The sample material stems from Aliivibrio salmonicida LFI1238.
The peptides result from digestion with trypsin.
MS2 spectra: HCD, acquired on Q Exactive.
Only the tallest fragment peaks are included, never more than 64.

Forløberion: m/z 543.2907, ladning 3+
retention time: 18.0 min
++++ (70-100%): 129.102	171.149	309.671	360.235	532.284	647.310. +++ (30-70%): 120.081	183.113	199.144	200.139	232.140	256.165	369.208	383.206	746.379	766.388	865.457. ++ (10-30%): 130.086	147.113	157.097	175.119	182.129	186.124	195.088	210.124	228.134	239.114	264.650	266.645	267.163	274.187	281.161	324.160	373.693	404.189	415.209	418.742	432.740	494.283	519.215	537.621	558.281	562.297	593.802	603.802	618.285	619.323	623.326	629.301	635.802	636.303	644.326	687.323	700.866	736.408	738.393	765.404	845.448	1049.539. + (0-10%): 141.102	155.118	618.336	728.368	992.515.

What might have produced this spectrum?
QVLTHGFVVDGN(+0.98)GRK (0.99)

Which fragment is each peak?
147.113 -> y_1; 360.235 -> y_3; 532.284 -> y_5; 266.645 -> y_5(2+); 647.310 -> y_6; 324.160 -> y_6(2+); 746.379 -> y_7; 373.693 -> y_7(2+); 845.448 -> y_8; 992.515 -> y_9; 1049.539 -> y_10; 593.802 -> y_11(2+); 644.326 -> y_12(2+); 700.866 -> y_13(2+); 228.134 -> b_2; 129.102 -> y_1-H2O; 130.086 -> y_1-NH3; 629.301 -> y_6-H2O; 728.368 -> y_7-H2O; 210.124 -> b_2-H2O; 562.297 -> b_5-NH3; 281.161 -> b_5-H2O(2+); 618.336 -> b_6-H2O; 619.323 -> b_6-NH3; 309.671 -> b_6-H2O(2+); 765.404 -> b_7-H2O; 766.388 -> b_7-NH3; 383.206 -> b_7-H2O(2+); 865.457 -> b_8-NH3; 432.740 -> b_8-H2O(2+); 200.139 -> a_2; 171.149 -> internal VV-CO; 195.088 -> internal HG; 199.144 -> internal VV; 239.114 -> internal TH; 120.081 -> immonium F

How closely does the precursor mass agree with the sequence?
Computed m/z 543.2899, giving +1.5 ppm error.

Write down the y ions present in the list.
y1, y3, y5, y6, y7, y8, y9, y10, y11, y12 and y13.

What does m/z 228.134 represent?
m/z 228.134 is due to b_2, that is, the first 2 residues (QV), charge 1+.